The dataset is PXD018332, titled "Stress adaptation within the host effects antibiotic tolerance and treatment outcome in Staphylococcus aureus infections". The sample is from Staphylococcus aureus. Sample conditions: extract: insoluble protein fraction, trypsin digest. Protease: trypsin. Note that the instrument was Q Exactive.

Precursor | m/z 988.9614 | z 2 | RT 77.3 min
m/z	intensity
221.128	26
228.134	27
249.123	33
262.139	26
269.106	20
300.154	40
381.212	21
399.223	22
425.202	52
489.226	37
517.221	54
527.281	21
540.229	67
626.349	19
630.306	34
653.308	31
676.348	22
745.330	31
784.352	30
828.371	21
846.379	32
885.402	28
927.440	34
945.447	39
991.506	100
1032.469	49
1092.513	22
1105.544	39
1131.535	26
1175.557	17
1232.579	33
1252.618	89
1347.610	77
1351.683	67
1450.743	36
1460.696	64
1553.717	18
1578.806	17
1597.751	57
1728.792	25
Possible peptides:
- TFMHLDTVFTMIDYDK: 0.99
Modified residues: none; Elemental formula: C90H133N19O27S2; Monoisotopic mass: 1975.9060 Da; Mass error: +1.2 ppm; Share of listed intensity explained: 64%; Species: Staphylococcus aureus; Measured neutral mass: 1975.908 Da; Residues the ladder does not order: T1-F2, D15-K16
Peak assignments:
221.13: a2
249.12: b2
262.14: y2
269.11: internal MH
425.20: y3
489.23: a4
517.22: b4
540.23: y4
630.31: b5
653.31: y5
745.33: b6
784.35: y6
828.37: b7-H2O
846.38: b7
885.40: y7
927.44: b8-H2O
945.45: b8
1032.47: y8
1092.51: b9
1131.54: y9
1175.56: b10-H2O
1232.58: y10
1347.61: y11
1460.70: y12
1597.75: y13
1728.79: y14
Looks chimeric with: EGIVQVVFNPAFSEEALK (2+, m/z 989.02): b3 300.15, b4 399.22, b5 527.28, b6 626.35, y6 676.35, y9 991.51, y10 1105.54, y11 1252.62, y12 1351.68, y14 1578.81